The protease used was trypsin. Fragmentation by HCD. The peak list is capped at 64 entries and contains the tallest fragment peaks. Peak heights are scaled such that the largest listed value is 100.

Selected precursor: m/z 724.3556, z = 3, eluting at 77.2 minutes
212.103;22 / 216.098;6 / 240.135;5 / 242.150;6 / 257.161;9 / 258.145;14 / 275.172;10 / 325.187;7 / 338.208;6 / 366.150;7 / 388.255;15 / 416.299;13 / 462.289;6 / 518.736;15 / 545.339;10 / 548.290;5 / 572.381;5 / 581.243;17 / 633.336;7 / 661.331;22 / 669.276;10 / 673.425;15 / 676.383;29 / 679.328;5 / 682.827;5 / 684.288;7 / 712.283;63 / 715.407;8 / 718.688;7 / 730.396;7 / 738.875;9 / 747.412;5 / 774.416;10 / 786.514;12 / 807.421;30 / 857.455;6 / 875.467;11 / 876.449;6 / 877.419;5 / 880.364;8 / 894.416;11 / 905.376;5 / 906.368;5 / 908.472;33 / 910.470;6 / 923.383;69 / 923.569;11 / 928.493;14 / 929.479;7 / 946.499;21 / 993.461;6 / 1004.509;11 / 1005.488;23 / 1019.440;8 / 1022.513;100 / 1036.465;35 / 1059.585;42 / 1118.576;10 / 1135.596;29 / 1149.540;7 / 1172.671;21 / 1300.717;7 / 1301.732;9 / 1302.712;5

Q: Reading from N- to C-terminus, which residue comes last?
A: Lysine [K].

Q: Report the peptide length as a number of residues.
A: The peptide has 19 residues.

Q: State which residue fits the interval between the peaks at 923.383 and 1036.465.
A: The observed gap, 113.082, agrees with the residue mass of leucine or isoleucine (L/I), 113.084.

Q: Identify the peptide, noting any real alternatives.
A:
1. (+43.01)-GAGHTNMPNLLNTMMELRK, probability 99%

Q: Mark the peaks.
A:
y3	416.299
y4	545.339
y5	676.383
y6	807.421
y7	908.472
y8	1022.513
y9	1135.596
y12++	730.396
b4	366.150
b6	581.243
b7	712.283
b9	923.383
b10	1036.465
b10++	518.736
b11	1149.540
b13++	682.827
y8-H2O	1004.509
y8-NH3	1005.488
y9-NH3	1118.576
b9-H2O	905.376
b10-NH3	1019.440
a7	684.288
p-NH3+++	718.688
int. PN	212.103
int. TN	216.098
int. PNL	325.187

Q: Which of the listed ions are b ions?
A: b4, b6, b7, b9, b10, b11 and b13.

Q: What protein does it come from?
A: Chromodomain-helicase-DNA-binding protein 8 (CHD8, Q9HCK8), residues 1075 to 1093.

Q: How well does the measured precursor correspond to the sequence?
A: The calculated value is m/z 724.3555, and the resulting error is +0.2 ppm.